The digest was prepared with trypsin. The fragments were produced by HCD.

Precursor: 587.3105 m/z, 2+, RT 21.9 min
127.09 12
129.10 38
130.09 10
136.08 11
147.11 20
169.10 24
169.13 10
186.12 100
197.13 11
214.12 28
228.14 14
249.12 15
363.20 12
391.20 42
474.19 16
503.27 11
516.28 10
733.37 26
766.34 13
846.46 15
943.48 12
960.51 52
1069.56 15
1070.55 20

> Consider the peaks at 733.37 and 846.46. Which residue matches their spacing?
The distance between the peaks is 113.09, which fits the residue mass of leucine or isoleucine (L/I), 113.08.

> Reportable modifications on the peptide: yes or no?
No modification to report.

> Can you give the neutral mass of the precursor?
1172.606 Da, found by subtracting 1.00728 from the m/z and multiplying the difference by 2.

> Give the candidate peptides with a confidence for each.
NVNLTENEIK (prob. 99%)

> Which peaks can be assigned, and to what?
| m/z | ion |
|---|---|
| 147.11 | y1 |
| 733.37 | y6 |
| 846.46 | y7 |
| 960.51 | y8 |
| 214.12 | b2 |
| 129.10 | y1-H2O |
| 130.09 | y1-NH3 |
| 943.48 | y8-NH3 |
| 186.12 | a2 |
| 228.14 | int NL |

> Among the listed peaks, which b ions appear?
b2.

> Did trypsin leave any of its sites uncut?
No, none.